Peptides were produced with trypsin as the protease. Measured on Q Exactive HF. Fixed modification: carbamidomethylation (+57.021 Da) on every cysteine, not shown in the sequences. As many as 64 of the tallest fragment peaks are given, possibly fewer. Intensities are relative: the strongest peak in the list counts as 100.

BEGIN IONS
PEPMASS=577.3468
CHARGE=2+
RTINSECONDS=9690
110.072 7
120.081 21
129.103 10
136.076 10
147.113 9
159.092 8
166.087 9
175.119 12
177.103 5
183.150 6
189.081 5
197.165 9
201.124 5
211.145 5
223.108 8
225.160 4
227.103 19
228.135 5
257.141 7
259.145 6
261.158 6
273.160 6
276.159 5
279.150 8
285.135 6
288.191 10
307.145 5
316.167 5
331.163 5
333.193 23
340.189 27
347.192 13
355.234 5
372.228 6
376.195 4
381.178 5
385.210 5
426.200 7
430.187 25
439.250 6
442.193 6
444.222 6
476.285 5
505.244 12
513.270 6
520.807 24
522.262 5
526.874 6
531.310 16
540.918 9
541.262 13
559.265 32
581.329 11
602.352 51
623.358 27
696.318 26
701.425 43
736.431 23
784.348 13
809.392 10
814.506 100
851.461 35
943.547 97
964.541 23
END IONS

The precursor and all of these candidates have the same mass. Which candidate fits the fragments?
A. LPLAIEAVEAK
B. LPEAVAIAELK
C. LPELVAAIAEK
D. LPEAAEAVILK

The answer is C. Matching the b and y ions to the spectrum gives 5 for A, 7 for B, 11 for C and 6 for D.

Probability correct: 99%
Identified fragments:
147.113,y(1)
276.159,y(2)
347.192,y(3)
531.310,y(5)
602.352,y(6)
701.425,y(7)
814.506,y(8)
943.547,y(9)
520.807,y(10)(2+)
211.145,b(2)
340.189,b(3)
129.103,y(1)-18
183.150,a(2)
227.103,internal PE
355.234,internal LVAA
385.210,internal AIAE
581.329,internal PELVAA